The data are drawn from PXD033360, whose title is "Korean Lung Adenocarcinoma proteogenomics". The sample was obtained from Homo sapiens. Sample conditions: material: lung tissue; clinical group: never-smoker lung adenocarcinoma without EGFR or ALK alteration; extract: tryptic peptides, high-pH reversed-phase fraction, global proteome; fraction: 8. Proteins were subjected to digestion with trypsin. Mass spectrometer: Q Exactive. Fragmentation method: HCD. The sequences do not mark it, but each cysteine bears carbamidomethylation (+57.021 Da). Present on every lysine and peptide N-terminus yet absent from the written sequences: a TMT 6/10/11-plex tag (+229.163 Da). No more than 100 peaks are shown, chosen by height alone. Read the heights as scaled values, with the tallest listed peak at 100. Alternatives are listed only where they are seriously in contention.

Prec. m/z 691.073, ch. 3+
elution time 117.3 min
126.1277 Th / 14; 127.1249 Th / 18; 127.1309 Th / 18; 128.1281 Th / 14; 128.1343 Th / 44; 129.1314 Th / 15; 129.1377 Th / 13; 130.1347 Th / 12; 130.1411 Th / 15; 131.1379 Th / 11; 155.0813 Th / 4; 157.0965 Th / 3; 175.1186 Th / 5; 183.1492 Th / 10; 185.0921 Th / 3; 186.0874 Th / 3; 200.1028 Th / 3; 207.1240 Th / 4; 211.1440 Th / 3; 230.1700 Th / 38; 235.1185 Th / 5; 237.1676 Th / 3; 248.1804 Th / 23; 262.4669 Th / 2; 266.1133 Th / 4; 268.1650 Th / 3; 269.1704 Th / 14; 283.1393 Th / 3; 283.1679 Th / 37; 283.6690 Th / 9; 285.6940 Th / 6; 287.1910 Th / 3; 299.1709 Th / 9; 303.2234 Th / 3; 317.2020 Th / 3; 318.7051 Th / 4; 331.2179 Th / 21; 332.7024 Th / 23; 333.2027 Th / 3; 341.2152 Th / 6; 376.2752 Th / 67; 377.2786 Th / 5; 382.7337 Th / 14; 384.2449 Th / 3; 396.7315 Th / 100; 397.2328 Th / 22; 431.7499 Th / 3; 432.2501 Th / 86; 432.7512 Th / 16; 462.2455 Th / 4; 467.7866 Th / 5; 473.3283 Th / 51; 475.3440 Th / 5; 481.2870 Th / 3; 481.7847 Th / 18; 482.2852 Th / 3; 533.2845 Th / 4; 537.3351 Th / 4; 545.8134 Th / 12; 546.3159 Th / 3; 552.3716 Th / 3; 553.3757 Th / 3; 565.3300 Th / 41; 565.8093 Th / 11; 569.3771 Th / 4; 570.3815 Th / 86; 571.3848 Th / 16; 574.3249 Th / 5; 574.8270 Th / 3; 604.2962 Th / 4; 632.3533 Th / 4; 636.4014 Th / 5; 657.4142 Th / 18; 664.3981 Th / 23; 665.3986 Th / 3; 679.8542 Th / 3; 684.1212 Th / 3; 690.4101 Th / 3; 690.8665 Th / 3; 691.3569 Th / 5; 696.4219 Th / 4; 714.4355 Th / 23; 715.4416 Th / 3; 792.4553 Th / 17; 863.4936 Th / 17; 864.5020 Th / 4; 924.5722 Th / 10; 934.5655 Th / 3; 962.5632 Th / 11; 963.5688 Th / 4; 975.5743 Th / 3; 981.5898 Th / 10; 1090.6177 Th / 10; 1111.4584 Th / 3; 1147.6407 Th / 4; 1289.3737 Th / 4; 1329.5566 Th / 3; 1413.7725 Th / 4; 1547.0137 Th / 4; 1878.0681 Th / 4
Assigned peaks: 396.7315 -> b5++, 432.2501 -> b6++, 570.3815 -> y3, 376.2752 -> y1, 473.3283 -> y2, 128.1343 -> reporter, 565.3300 -> b3, 230.1700 -> whole tag, 283.1679 -> b3++, 664.3981 -> b4, 332.7024 -> b4++, 714.4355 -> y5, 397.2328 -> b5++ M+1, 331.2179 -> b1, 127.1249 -> reporter, 127.1309 -> reporter, 481.7847 -> b7++, 657.4142 -> y4, 792.4553 -> b5, 863.4936 -> b6, 432.7512 -> b6++ M+1, 571.3848 -> y3 M+1, 129.1314 -> reporter, 130.1411 -> reporter, 126.1277 -> reporter, 128.1281 -> reporter, 129.1377 -> reporter, 545.8134 -> b8++, 130.1347 -> reporter, 131.1379 -> reporter, 565.8093 -> b9-NH3++, 962.5632 -> b7, 1090.6177 -> b8, 183.1492 -> int PL-CO, 981.5898 -> y8, 924.5722 -> y7, 299.1709 -> int VQA, 283.6690 -> b3++ M+1, 285.6940 -> y3++, 636.4014 -> a4, 235.1185 -> int PH, 377.2786 -> y1 M+1, 574.3249 -> b9++, 864.5020 -> b6 M+1, 632.3533 -> int PHVQAV, 462.2455 -> int PHVQ, 537.3351 -> a3, 155.0813 -> int GP, 696.4219 -> y5-H2O, 1147.6407 -> b9, 963.5688 -> b7 M+1, 533.2845 -> int PHVQA, 207.1240 -> int PH-CO, 934.5655 -> a7, 552.3716 -> y3-H2O, 665.3986 -> b4 M+1, 546.3159 -> b8++ M+1, 237.1676 -> y2++, 715.4416 -> y5 M+1, 185.0921 -> int SP, 211.1440 -> int PL, 268.1650 -> int GPL, 574.8270 -> b9++ M+1, 200.1028 -> int QA, 157.0965 -> int SP-CO, 283.1393 -> int QGP, 482.2852 -> b7++ M+1, 186.0874 -> int QG, 333.2027 -> b4++ M+1, 303.2234 -> a1
Peptide: TPHVQAVQGPLGSPPK - 99%
Elemental formula: C88[13C]8H157N23[15N]2O25
Share of listed intensity explained: 88%
Bond coverage: 13 of 15
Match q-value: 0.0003
Protein's organism: Homo sapiens
Order taken from the database: P2-H3, P10-L11